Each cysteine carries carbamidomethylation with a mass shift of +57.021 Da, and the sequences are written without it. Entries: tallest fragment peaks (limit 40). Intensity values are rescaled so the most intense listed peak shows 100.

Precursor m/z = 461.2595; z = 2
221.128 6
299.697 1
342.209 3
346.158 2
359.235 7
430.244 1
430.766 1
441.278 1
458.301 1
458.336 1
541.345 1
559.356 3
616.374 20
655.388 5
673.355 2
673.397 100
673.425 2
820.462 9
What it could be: {"TFGGTVALR": "near certain, 99%"}
Chemical formula: C41H68N12O12
Monoisotopic mass: 920.5080 Da
Matched intensity: 93%
Bonds covered: 6 of 8
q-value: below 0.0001
Source protein: Ferrichrome-iron receptor (CCNA_01856, A0A0H3C999)
Location: 210-218
Neutral mass: 920.504 Da
Specificity: one end was not made by the enzyme
Explained peaks: 673.397: y7+; 616.374: y6+; 820.462: y8+; 359.235: y3+; 221.128: a2+; 655.388: y7-H2O+; 559.356: y5+; 342.209: y3-NH3+; 441.278: y4-NH3+; 458.301: y4+; 541.345: y5-H2O+

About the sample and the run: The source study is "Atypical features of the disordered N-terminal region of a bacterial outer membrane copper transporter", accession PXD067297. The sample is from Caulobacter vibrioides NA1000. The proteins were cleaved with trypsin. The instrument used was timsTOF Pro.